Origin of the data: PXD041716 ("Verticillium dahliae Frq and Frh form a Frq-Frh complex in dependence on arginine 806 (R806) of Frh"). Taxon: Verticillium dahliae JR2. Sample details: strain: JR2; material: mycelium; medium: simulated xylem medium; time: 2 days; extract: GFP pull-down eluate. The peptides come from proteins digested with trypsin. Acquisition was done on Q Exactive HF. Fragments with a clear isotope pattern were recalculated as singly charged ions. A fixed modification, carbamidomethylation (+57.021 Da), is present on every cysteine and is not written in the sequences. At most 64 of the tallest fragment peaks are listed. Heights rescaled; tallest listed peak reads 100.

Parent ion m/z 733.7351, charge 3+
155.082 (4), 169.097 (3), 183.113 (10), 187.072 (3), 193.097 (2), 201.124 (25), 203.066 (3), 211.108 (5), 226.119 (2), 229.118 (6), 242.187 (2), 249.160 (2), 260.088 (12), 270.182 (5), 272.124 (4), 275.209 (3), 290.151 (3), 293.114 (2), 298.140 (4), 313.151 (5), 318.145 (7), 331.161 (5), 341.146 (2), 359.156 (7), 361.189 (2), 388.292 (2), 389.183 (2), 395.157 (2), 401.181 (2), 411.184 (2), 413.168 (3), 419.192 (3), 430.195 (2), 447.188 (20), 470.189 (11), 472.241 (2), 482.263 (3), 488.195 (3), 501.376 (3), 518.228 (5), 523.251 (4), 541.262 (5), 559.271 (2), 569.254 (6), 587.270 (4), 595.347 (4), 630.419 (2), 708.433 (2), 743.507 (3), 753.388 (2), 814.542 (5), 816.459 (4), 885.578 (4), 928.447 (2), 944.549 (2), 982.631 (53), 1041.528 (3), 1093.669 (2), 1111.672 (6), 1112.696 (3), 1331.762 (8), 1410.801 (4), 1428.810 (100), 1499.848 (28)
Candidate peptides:
* EVSDGVIAPGYEPAALEILKK (99%)
Precursor mass error: +0.0 ppm; Share of listed intensity explained: 82%; Cleavages seen: 15 of 20; Source protein: MGS-like domain-containing protein (BJF96_g4752, A0A2J8CVR0); Protein positions: 335-355; Stretches of unproven order: E1-V2, S3-G5, G10-Y11
Peak identities:
155.082 4 PG internal
169.097 3 AP internal
183.113 10 n/a
187.072 3 n/a
193.097 2 n/a
201.124 25 a2
203.066 3 SD internal
211.108 5 b2-H2O
226.119 2 APG internal
229.118 6 b2
242.187 2 LK internal
249.160 2 n/a
260.088 12 SDG internal
270.182 5 GVI internal
272.124 4 DGV internal
275.209 3 y2
290.151 3 n/a
293.114 2 YE internal
298.140 4 b3-H2O
313.151 5 n/a
318.145 7 PGY internal
331.161 5 n/a
341.146 2 n/a
359.156 7 VSDG internal
361.189 2 n/a
388.292 2 y3
389.183 2 APGY internal
395.157 2 n/a
401.181 2 n/a
411.184 2 n/a
413.168 3 b4-H2O
419.192 3 n/a
430.195 2 n/a
447.188 20 PGYE internal
470.189 11 b5-H2O
472.241 2 n/a
482.263 3 PAALE internal
488.195 3 b5
501.376 3 y4
518.228 5 n/a
523.251 4 n/a
541.262 5 n/a
559.271 2 a6
569.254 6 b6-H2O
587.270 4 b6
595.347 4 PAALEI internal
630.419 2 y5
708.433 2 n/a
743.507 3 y6
753.388 2 n/a
814.542 5 y7
816.459 4 n/a
885.578 4 y8
928.447 2 n/a
944.549 2 n/a
982.631 53 y9
1041.528 3 n/a
1093.669 2 y10-H2O
1111.672 6 y10
1112.696 3 n/a
1331.762 8 y12
1410.801 4 y13-H2O
1428.810 100 y13
1499.848 28 y14